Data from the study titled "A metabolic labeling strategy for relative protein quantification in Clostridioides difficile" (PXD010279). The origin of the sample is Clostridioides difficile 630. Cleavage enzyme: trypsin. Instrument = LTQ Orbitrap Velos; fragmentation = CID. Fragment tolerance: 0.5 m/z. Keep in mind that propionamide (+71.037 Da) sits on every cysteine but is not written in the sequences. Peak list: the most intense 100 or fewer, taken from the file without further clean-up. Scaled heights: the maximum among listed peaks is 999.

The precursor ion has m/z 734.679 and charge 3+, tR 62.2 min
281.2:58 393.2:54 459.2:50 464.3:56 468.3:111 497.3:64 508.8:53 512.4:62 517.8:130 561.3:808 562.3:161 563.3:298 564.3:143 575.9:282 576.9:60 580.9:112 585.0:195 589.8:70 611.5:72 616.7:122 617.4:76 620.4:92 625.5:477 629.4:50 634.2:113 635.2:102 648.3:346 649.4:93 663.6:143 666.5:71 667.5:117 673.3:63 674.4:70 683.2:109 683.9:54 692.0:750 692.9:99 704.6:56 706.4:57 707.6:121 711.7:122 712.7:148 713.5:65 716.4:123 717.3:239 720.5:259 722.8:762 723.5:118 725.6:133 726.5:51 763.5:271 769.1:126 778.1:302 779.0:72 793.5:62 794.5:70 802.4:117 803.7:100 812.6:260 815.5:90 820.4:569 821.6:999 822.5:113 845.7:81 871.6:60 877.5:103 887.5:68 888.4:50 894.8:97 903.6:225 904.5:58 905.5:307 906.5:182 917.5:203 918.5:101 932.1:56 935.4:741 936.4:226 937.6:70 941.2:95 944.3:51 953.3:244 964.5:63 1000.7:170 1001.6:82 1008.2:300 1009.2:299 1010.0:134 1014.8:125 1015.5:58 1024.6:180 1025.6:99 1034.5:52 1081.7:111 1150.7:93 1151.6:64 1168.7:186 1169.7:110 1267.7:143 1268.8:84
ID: ALLVDGHGNFGSVDGDSPAAM(+15.99)R
Confidence: 70%
Other candidates: ALLVDGHGNFGSVDGDSPASMR (prob. 25%)
The evidence is split between these peptides.
Peak annotations for the first candidate: 393.2 = y3, 464.3 = y4, 561.3 = y5, 648.3 = y6, 820.4 = y8, 935.4 = y9, 468.3 = y9++, 1034.5 = y10, 517.8 = y10++, 589.8 = y12++, 663.6 = y13++, 903.6 = y18++, 953.3 = y19++, 512.4 = b5, 706.4 = b7, 877.5 = b9, 1024.6 = b10, 1081.7 = b11, 1168.7 = b12, 585.0 = b12++, 1267.7 = b13, 692.0 = b14++, 778.1 = b16++, 821.6 = b17++, 905.5 = b19++, 941.2 = b20++, 1014.8 = b21++, 575.9 = b12-H2O++, 625.5 = b13-H2O++, 812.6 = b17-H2O++, 720.5 = y14++ or b15++, 763.5 = b8 or y7, 562.3 = y5 13C, 649.4 = y6 13C, 936.4 = y9 13C, 1025.6 = b10 13C, 1169.7 = b12 13C, 1268.8 = b13 13C